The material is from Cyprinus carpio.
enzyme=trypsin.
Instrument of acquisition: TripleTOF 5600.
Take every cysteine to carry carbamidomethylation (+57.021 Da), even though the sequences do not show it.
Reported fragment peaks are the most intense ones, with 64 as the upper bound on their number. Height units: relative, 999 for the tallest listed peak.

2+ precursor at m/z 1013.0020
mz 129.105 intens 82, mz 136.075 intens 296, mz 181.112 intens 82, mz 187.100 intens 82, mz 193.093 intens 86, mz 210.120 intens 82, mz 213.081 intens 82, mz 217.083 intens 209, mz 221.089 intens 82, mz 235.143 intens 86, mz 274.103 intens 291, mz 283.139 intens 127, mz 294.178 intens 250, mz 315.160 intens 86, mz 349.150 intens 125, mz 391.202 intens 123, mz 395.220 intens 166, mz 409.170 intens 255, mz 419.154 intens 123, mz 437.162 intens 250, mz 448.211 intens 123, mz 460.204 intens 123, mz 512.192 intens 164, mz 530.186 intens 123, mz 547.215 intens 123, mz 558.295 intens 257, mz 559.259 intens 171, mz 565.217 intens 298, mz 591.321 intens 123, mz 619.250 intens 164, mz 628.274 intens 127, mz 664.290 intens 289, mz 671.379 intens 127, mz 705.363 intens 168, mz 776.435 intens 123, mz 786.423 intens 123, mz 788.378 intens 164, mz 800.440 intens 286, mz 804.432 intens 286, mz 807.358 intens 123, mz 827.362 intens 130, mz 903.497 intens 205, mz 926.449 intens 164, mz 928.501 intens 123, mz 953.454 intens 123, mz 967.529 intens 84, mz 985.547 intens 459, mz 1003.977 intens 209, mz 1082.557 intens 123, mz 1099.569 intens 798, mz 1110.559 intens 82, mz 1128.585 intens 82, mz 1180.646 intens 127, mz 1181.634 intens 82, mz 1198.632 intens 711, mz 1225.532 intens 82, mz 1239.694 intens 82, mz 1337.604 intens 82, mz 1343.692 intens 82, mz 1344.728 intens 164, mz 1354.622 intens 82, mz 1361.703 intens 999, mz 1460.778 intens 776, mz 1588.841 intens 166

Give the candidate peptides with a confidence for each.
SEGYQVYVNGKELYTFK (almost certain, 99%)

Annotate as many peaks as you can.
mz,ion
136.075,Y immonium
217.083,b2
221.089,internal GY
274.103,b3
294.178,y2
349.150,internal GYQ
409.170,a4
419.154,b4-H2O
437.162,b4
547.215,b5-H2O
558.295,y4
565.217,b5
591.321,y10-NH3++
664.290,b6
671.379,y5
786.423,y13-NH3++
827.362,b7
928.501,y7
967.529,y8-H2O
985.547,y8
1003.977,precursor-H2O++
1082.557,y9-NH3
1099.569,y9
1180.646,y10-H2O
1181.634,y10-NH3
1198.632,y10
1337.604,b12-NH3
1343.692,y11-H2O
1354.622,b12
1361.703,y11
1460.778,y12
1588.841,y13

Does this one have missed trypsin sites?
missed=1; after K11.

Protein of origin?
Uncharacterized protein lgals4 isoform X3 (lgals4, A0A9R0BDJ3), residues 133 to 149 (other genes whose proteins hold it: 14).